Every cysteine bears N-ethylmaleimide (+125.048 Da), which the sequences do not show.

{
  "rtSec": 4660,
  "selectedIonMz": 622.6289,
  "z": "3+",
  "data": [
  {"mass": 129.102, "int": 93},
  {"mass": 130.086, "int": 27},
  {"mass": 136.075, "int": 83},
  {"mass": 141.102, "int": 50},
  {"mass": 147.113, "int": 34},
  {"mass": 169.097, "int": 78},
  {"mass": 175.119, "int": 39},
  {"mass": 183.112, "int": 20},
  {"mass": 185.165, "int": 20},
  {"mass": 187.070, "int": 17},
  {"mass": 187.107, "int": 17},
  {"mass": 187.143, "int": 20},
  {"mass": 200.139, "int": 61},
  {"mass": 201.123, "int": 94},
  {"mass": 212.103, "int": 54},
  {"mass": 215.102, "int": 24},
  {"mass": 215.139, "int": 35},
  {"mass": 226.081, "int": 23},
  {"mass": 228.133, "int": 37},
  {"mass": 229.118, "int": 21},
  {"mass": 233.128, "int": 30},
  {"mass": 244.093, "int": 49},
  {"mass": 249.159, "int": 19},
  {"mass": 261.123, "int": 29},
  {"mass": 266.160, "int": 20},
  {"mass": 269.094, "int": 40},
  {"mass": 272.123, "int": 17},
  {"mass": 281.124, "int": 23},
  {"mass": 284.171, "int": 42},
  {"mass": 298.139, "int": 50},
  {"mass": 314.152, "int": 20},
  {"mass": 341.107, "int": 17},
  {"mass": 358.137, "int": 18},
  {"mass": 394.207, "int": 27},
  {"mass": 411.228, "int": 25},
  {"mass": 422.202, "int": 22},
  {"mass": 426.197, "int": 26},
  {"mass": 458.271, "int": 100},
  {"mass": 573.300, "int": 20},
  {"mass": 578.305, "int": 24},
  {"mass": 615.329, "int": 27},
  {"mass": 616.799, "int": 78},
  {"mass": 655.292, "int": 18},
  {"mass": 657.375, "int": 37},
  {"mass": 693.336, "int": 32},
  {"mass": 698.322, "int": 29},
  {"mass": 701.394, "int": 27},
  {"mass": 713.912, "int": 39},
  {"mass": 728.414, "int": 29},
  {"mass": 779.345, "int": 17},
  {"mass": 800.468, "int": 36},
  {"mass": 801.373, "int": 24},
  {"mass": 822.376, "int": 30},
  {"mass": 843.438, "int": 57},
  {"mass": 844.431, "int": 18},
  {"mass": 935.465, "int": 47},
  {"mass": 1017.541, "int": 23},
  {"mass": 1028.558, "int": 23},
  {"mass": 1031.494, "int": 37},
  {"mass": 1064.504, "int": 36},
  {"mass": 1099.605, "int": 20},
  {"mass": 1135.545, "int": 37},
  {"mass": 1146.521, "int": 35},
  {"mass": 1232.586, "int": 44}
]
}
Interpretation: GGENIYPAELEDFFHK - high
Mods: none
Chemical formula: C86H120N20O27
Monoisotopic mass: 1864.8632 Da
Precursor error: +0.9 ppm
Share of listed intensity explained: 37%
Precursor neutral mass: 1864.865 Da
Residues the ladder does not order: G1-E3
Explained peaks: y1-H2O 129.10; imm. Y 136.08; y10 2+ 616.80; internal-PAE 298.14; b3 244.09; y7 935.47; y10 1232.59; y2 284.17; y9 1135.55; y8 1064.50; y1 147.11; y5 693.34; y6 822.38; y11 2+ 698.32; y1-NH3 130.09; y4 578.31; b3-H2O 226.08; y2-H2O 266.16; internal-PAELED 655.29; b4 358.14; b4-NH3 341.11
Further peaks fit a co-eluting peptide: VDGMDILCVR, 2+, precursor 623.30. Ions: y1 175.12; b2 215.10; b3 272.12; y4 615.33; y5 728.41; y6 843.44; y8 1031.49; y9 1146.52

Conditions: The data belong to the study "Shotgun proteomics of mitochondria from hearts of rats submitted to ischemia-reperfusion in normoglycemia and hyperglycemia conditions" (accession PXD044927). Species: Rattus norvegicus. Sample details: material: cardiac mitochondria; treatment: ex vivo ischemia-reperfusion; medium: hyperglycemic Krebs-Henseleit buffer. The proteins were cleaved with trypsin. MS/MS acquired on Q Exactive HF.